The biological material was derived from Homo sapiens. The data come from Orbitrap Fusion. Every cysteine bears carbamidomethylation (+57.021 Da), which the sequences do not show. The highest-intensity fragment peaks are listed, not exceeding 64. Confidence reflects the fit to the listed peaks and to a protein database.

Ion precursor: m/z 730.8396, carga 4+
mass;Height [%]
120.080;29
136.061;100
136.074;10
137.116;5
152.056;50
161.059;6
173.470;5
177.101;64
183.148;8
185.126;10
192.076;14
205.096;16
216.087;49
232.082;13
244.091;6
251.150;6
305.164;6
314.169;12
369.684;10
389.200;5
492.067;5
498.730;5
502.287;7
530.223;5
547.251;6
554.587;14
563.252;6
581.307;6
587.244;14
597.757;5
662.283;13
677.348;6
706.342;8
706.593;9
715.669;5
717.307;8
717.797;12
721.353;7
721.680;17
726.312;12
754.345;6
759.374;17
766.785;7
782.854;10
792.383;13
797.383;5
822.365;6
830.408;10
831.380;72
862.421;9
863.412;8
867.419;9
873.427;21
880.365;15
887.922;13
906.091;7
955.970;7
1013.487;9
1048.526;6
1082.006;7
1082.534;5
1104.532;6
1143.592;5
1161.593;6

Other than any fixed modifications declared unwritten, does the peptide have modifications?
Yes, the following: a heavy SILAC label on K9, phosphorylation on S15, a heavy SILAC label on R20 and a heavy SILAC label on R23.

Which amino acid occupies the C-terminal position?
The residue is arginine (R).

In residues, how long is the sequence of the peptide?
It has 23 residues.

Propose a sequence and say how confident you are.
GFENVIHDK(+8)LPLQES(ph)EEEER(+10)EER(+10) (0.99)

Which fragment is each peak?
imm. F 120.080, a2 177.101, y1 185.126, b2 205.096, EN internal 244.091, IH internal 251.150, y4 2+ 305.164, y2 314.169, y5 2+ 369.684, HDK(+8) internal 389.200, y7 2+ 498.730, IHDK(+8) internal 502.287, b5-NH3 530.223, b5 547.251, y8 2+ 563.252, b10 2+ 581.307, y13 3+ 587.244, y9-H3PO4 2+ 597.757, y10-H3PO4 2+ 662.283, prec-H3PO4 4+ 706.342, prec-H3PO4 4+ 13C 706.593, y17 3+ 754.345, y11-NH3 2+ 766.785, y12-H3PO4 2+ 782.854, b7 797.383, y13-H3PO4 2+ 831.380, y6 867.419, y13 2+ 880.365, y14-H3PO4 2+ 887.922, y21 3+ 906.091, y15-H3PO4 2+ 955.970, y16-H3PO4 2+ 1013.487, b9 1048.526, y17-H3PO4 2+ 1082.006, b10-H2O 1143.592, b10 1161.593

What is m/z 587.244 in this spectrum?
Identity of m/z 587.244: y13 3+ - the last 13 residues (PLQESEEEEREER), charge 3+.

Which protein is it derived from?
Nuclear autoantigen Sp-100 (SP100, P23497), residues 143 to 165.

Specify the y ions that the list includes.
y1, y2, y4, y5, y6, y7, y8, y13, y17 and y21.